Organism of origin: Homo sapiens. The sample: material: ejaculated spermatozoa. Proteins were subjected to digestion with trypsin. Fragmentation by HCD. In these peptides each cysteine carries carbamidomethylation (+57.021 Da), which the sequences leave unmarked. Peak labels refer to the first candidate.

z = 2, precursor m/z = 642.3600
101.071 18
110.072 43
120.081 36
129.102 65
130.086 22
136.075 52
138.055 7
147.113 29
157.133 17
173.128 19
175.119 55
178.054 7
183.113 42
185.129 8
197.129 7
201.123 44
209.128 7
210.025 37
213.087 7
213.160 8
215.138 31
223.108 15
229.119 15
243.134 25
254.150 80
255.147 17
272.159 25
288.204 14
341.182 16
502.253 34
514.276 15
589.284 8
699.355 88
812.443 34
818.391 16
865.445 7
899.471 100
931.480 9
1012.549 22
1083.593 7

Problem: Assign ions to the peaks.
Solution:
175.12 → y1 +R
514.28 → y5
699.36 → y7 +GQ
812.44 → y8 +L
899.47 → y9 +S
1083.59 → y11 +AI
201.12 → b2 +LS
272.16 → b3 +A
1012.55 → b11
255.15 → y2-NH3
183.11 → b2-H2O
254.15 → b3-H2O
173.13 → a2
157.13 → int. AI-CO
185.13 → int. AI
101.07 → imm Q

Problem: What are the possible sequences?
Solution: LSAISLGQGQGPR - 99%